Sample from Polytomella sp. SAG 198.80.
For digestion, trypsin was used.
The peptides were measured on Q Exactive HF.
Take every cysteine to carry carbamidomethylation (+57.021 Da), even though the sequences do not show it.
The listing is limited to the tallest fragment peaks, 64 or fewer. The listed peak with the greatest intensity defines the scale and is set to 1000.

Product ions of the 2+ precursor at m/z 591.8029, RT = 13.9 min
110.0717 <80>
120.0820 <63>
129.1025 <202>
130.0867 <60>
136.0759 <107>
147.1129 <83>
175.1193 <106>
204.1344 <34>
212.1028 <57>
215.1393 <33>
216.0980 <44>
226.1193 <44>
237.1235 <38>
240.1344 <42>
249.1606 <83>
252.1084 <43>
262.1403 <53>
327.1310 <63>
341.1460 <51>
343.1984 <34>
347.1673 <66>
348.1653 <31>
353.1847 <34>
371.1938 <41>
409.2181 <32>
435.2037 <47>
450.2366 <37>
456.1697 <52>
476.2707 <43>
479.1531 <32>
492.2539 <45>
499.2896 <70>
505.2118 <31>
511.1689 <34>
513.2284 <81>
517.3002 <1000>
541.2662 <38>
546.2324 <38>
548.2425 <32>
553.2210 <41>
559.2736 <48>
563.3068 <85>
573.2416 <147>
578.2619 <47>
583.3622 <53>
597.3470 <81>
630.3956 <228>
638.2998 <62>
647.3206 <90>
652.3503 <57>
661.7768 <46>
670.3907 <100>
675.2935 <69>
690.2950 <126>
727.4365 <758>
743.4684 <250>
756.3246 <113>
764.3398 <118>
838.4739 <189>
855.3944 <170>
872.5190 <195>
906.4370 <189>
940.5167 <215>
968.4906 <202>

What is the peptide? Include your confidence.
DPNEPIPSSVK
Confidence: near certain
Close rivals: none close

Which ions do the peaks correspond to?
y(1)-H2O (129.1025) | y(1)-NH3 (130.0867) | y(1) (147.1129) | b(3) (327.1310) | int. PNE (341.1460) | int. PSSV (371.1938) | b(4) (456.1697) | y(5)-H2O (499.2896) | y(5) (517.3002) | b(5) (553.2210) | y(7) (727.4365) | y(8)-H2O (838.4739)

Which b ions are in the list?
b3, b4 and b5.

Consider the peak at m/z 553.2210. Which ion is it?
m/z: 553.2210 | Ion: b(5) | Description: the first 5 residues (DPNEP), charge 1+